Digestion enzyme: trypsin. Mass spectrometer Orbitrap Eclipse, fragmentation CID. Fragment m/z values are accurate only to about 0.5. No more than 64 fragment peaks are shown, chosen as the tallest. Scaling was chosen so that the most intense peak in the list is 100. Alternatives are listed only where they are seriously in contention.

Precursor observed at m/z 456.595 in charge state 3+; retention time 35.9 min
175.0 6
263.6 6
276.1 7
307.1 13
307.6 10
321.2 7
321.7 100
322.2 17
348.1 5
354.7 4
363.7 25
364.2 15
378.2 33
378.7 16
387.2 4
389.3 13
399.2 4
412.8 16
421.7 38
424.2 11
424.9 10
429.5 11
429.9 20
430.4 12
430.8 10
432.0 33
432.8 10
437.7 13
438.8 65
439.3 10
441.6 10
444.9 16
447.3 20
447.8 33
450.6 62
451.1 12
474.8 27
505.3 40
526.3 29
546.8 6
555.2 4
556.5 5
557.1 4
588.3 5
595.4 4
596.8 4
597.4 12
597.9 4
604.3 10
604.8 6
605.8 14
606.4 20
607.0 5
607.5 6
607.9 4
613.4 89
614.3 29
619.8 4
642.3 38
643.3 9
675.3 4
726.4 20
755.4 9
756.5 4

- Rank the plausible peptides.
  (tmtpro)-AEHISHITR - confident

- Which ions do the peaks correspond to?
  b3 2+ = 321.7, y5 = 613.4, parent-H2O 3+ = 450.6, b2 = 505.3, b5 2+ = 421.7, b3 = 642.3, y7 2+ = 432.0, b4 2+ = 378.2, y4 = 526.3, y5 isotope = 614.3, y6 2+ = 363.7, y6 = 726.4, b5-H2O 2+ = 412.8, y5 2+ = 307.1, y3 = 389.3, b8 2+ = 597.4, b3 isotope = 643.3, b4 = 755.4, y2 = 276.1, b7 2+ = 546.8, y1 = 175.0, y4 2+ = 263.6, b8-H2O 2+ = 588.3, b4 isotope = 756.5, y5-H2O = 595.4

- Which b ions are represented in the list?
  b2, b3, b4, b5, b7 and b8.

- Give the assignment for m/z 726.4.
  m/z 726.4 is labelled y6, which refers to the last 6 residues (ISHITR), charge 1+.